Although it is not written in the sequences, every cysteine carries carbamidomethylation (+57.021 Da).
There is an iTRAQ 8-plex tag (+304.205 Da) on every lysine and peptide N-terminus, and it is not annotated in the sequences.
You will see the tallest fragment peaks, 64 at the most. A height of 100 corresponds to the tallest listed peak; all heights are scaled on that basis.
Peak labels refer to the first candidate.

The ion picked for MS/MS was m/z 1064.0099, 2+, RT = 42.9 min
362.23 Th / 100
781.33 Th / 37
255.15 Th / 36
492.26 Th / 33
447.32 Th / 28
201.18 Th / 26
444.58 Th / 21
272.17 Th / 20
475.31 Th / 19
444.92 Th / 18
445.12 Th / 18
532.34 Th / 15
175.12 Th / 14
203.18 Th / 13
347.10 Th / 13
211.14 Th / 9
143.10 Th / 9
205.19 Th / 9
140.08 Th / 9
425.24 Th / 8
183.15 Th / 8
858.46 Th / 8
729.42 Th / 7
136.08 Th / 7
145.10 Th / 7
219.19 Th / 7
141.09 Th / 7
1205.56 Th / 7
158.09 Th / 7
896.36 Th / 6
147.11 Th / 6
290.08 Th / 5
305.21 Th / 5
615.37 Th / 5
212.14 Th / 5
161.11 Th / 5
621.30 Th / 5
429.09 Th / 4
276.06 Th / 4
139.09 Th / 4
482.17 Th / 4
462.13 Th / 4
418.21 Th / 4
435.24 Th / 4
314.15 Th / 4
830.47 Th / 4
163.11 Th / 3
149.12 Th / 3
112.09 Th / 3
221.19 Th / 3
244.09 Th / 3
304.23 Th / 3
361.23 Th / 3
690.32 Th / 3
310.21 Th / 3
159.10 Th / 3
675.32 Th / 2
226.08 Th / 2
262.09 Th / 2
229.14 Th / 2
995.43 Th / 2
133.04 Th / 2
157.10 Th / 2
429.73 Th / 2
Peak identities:
  112.09 R-17 immonium
  133.04 C(cam) immonium
  136.08 Y immonium
  158.09 y1-17
  175.12 y1
  183.15 int(PL-28)
  211.14 int(PL)
  226.08 int(NE-18)
  244.09 int(NE)
  255.15 y2-17
  262.09 int(M[+15.9949]N)
  272.17 y2
  276.06 int(DC)
  290.08 int(CE)
  305.21 whole tag
  310.21 int(PLV)
  347.10 int(CEG)
  362.23 b1
  418.21 y3-17
  425.24 int(PLVD)
  435.24 y3
  447.32 a2
  462.13 int(DCEG)
  475.31 b2
  492.26 y4
  532.34 b3
  615.37 b4-64
  621.30 y5
  729.42 b5-64
  781.33 y6
  858.46 b6-64
  896.36 y7
  995.43 y8
  1205.56 y10
Hits:
1. GIGM[+15.9949]NEPLVDCEGYPR - 99%
Calculated mass: 2126.0079 Da
Precursor mass error: -1.3 ppm
Explained intensity: 67%
Bonds covered: 12 of 15
From protein: 26S proteasome non-ATPase regulatory subunit 9 (Psmd9, Q9WTV5)
Position in protein: 49-64
Precursor neutral mass: 2126.005 Da

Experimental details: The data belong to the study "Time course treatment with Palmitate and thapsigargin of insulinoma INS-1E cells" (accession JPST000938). Sample: Rattus rattus. Experimental condition: material: INS-1E insulinoma cells; strain: INS-1E. Digestion enzyme: trypsin. Tandem mass spectra were obtained on LTQ Orbitrap Velos by means of HCD fragmentation.